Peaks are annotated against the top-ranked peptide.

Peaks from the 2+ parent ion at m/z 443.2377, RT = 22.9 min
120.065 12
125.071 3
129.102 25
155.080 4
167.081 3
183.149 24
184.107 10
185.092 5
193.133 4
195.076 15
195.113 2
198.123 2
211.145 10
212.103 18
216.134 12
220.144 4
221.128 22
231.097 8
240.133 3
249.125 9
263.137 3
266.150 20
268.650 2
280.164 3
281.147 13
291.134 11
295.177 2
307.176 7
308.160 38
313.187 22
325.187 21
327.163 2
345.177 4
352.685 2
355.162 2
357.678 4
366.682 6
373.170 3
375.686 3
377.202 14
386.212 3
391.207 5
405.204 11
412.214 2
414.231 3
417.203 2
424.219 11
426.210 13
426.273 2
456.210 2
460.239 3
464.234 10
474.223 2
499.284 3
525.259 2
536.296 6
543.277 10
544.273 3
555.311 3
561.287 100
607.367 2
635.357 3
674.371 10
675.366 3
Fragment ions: [(120.07, "y_1 +T"), (377.20, "y_3 +KE"), (464.23, "y_4 +S"), (561.29, "y_5 +P"), (281.15, "y_5++"), (674.37, "y_6 +L"), (386.21, "y_7++ +P"), (212.10, "b_2 +NP"), (325.19, "b_3 +L"), (231.10, "y_2-H2O"), (543.28, "y_5-H2O"), (195.08, "b_2-NH3"), (307.18, "b_3-H2O"), (308.16, "b_3-NH3"), (184.11, "a_2"), (167.08, "int. PS-H2O"), (183.15, "int. PL-CO"), (185.09, "int. PS"), (198.12, "int. SK-H2O"), (211.15, "int. PL"), (216.13, "int. SK"), (295.18, "int. PSK-H2O"), (313.19, "int. PSK"), (327.16, "int. SKE-H2O"), (345.18, "int. SKE"), (426.27, "int. LPSK")]
Proposed peptide: NPLPSKET
How sure: 0.99
Elemental formula: C38H64N10O14
Precursor error: +0.6 ppm
Explained intensity: 64%
Cleavages seen: 6 of 7
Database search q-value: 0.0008
From protein: Thymosin beta-4 (TMSB4X, P62328)
Protein positions: 27-34
Taxon: Homo sapiens
Cleavage: one end was not made by the enzyme

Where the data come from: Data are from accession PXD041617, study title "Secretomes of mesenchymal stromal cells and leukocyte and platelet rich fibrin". The material is from Homo sapiens. Experimental condition: material: L-PRF conditioned medium; extract: conditioned medium, 3 kDa ultrafiltration. The digestion used trypsin. MS instrument: LTQ Orbitrap Elite | fragmentation: HCD.